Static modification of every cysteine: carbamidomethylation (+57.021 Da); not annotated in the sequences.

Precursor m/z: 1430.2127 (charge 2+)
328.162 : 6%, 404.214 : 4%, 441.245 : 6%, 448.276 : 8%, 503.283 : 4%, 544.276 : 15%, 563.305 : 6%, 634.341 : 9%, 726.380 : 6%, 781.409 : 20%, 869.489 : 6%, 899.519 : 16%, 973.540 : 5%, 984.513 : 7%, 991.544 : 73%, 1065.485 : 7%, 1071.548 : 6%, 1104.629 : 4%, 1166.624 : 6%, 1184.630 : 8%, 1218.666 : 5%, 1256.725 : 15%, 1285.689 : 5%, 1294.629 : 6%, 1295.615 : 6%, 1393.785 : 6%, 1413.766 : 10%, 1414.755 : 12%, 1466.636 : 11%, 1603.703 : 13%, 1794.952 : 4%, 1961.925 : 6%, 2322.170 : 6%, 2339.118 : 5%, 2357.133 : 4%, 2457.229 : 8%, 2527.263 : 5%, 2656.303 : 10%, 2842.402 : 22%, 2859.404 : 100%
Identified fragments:
m/z 404.214: y4
m/z 503.283: y5
m/z 899.519: y9
m/z 1256.725: y12
m/z 1393.785: y13
m/z 1794.952: y17
m/z 2322.170: y21
m/z 1065.485: b9
m/z 1466.636: b13
m/z 1603.703: b14
m/z 2357.133: b21
m/z 2527.263: b23
m/z 2656.303: b24
m/z 2339.118: b21-H2O
m/z 2859.404: p
Best match: AMTYAHNYLGQTDHPFLPVTVVAEGK (confidence 90%)
Modified residues: none; Precursor error: +1.6 ppm; Matched intensity: 44%; Bond coverage: 9 of 25; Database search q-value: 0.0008

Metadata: Material from Nematostella vectensis was analysed. Protein digestion was performed with trypsin. The mass spectrometer was Q Exactive. Where isotope peaks gave a fragment's charge, it was converted to its singly charged m/z.